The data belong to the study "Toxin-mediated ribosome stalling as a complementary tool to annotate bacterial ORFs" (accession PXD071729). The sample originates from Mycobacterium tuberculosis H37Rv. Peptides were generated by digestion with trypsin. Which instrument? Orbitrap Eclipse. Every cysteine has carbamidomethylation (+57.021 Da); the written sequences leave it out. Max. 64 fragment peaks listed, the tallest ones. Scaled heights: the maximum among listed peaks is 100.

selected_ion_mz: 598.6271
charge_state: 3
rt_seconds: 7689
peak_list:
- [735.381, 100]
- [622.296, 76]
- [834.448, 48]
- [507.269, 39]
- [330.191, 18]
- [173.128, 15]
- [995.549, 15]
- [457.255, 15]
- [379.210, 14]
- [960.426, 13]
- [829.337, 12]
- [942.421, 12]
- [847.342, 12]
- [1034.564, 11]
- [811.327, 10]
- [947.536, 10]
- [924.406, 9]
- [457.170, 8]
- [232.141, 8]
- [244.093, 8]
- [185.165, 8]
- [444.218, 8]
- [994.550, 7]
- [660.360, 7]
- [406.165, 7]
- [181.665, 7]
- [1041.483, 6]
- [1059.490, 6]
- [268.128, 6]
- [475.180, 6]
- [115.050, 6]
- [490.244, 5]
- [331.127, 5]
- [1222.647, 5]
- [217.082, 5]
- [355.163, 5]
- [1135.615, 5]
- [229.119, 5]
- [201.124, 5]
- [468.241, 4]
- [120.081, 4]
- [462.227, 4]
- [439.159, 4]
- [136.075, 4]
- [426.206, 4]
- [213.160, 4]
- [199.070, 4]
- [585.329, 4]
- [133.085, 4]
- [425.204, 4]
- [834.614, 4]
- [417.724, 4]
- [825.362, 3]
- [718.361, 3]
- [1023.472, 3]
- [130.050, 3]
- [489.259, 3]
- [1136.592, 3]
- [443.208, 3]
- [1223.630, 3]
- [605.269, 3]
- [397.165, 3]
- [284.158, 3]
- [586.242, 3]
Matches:
#1 GGESGSPSTSLVLDQFGR | 0.99
Formula: C75H120N22O29
Theoretical neutral mass: 1792.8592 Da
Explained intensity: 73%
Backbone bonds with an ion: 14 of 17
Organism: Mycobacterium tuberculosis
Residues whose order the peaks leave open: G5-S6, G17-R18
Explained peaks: b2 115.050 | immonium F 120.081 | internal-SL-CO 173.128 | internal-LV-CO 185.165 | internal-ES-H2O 199.070 | internal-SL 201.124 | internal-LV 213.160 | internal-ES 217.082 | internal-LD 229.119 | y2 232.141 | b3 244.093 | b4 331.127 | y3 379.210 | y7 2+ 417.724 | b6-H2O 457.170 | b6 475.180 | y4-H2O 489.259 | y4-NH3 490.244 | y4 507.269 | internal-PSTSLV 585.329 | y5-NH3 605.269 | y5 622.296 | y6 735.381 | b10-H2O 829.337 | y7 834.448 | b10 847.342 | b11-H2O 942.421 | y8 947.536 | b11 960.426 | y9 1034.564 | b12-H2O 1041.483 | b12 1059.490 | y10 1135.615 | y11 1222.647